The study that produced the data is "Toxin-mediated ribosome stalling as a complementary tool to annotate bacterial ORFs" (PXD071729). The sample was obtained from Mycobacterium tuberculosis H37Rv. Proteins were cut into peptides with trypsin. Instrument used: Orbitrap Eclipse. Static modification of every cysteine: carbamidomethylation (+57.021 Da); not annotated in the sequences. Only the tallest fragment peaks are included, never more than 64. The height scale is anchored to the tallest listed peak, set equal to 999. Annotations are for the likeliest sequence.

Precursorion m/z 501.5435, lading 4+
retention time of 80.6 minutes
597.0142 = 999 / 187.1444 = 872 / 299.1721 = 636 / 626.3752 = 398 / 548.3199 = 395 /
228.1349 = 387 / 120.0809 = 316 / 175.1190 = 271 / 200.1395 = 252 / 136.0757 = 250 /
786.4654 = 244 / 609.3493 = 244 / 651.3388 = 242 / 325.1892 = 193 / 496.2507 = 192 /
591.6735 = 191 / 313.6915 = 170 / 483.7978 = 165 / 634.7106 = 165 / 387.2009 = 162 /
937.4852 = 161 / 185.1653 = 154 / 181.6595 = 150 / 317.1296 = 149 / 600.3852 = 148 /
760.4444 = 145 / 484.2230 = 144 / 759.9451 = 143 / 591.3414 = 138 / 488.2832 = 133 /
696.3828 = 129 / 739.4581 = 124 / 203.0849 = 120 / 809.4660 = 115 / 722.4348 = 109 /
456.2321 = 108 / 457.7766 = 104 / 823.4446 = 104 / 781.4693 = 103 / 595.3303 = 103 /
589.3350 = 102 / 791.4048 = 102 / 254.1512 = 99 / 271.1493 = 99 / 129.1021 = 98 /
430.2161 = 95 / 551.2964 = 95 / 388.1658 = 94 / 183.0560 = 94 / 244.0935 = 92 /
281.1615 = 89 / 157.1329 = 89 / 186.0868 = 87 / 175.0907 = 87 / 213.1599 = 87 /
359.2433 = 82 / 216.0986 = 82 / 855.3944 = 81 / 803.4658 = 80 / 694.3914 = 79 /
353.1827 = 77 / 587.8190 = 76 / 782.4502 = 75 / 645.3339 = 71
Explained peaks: 175.1190 y1; 626.3752 y5; 313.6915 y5^2; 739.4581 y6; 483.7978 y8^2; 548.3199 y9^2; 759.9451 y13^2; 597.0142 y15^3; 634.7106 y16^3; 696.3828 b6; 809.4660 b7; 609.3493 y5-NH3; 722.4348 y6-NH3; 589.3350 y10-NH3^2; 187.1444 a2; 781.4693 a7; 325.1892 PNL internal; 760.4444 y13^2 iso1
Candidate: TINRPNLVENILPTRPR (prob. 99%)
Molecular formula: C87H151N29O25; Matched intensity: 42%; Bond coverage: 10 of 16; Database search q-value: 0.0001; Protein match: Pantothenate kinase (coaA, P9WPA7)